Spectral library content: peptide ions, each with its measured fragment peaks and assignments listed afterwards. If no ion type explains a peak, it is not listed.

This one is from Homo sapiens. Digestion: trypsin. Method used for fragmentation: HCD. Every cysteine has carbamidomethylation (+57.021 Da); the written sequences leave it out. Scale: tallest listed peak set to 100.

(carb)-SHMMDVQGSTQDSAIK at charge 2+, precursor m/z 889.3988
110.072 23% "imm. H"
129.103 18% "y1-H2O"
130.087 11% "y1-NH3"
147.113 28% "y1"
240.109 6% "a2"
250.094 36% "b2-H2O"
260.197 17% "y2"
268.105 100% "b2"
331.235 6% "y3"
371.152 19% "a3"
399.145 68% "b3"
418.267 30% "y4"
515.177 7% "int(HMMD)"
530.186 19% "b4"
533.295 12% "y5"
645.214 48% "b5"
661.350 7% "y6"
762.401 8% "y7"
824.379 6% "y15(2+)"
849.430 10% "y8"
906.454 44% "y9"
929.366 6% "b8"
1017.492 22% "y10-NH3"
1034.517 28% "y10"
1133.585 22% "y11"
1248.607 36% "y12"
1360.532 5% "b12"
1379.650 44% "y13"
1510.691 23% "y14"
Confidence in the match: 99%

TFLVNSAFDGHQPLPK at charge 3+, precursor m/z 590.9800
110.072 9% "imm. H"
120.081 32% "imm. F"
129.103 14% "y1-H2O"
130.087 6% "y1-NH3"
147.113 14% "y1"
159.077 3% "int(SA)"
185.165 32% "int(LV-CO)"
202.083 6% "int(NS)"
213.160 11% "int(LV)"
214.119 5% "int(VN)"
221.129 100% "a2"
226.155 13% "y2-H2O"
233.165 6% "int(FL-CO)"
244.166 76% "y2"
249.124 41% "b2"
261.160 3% "int(FL)"
273.120 4% "int(NSA)"
362.208 9% "b3"
454.304 13% "y4"
565.339 4% "y5-NH3"
776.443 8% "y7"
891.467 11% "y8"
1038.542 10% "y9"
1109.583 4% "y10"
1196.602 4% "y11"
Confidence in the match: 99%

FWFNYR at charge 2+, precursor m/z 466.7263
120.081 100% "imm. F"
136.076 31% "imm. Y"
159.092 16% "imm. W"
175.119 10% "y1"
234.124 3% "int(FN-CO)"
262.118 5% "int(FN)"
306.160 31% "a2"
321.155 7% "y2-NH3"
334.155 11% "b2"
338.181 4% "y2"
384.677 5% "y5-NH3(2+)"
435.201 4% "y3-NH3"
452.225 11% "y3"
582.266 4% "y4-NH3"
599.294 100% "y4"
785.373 28% "y5"
Confidence in the match: 99%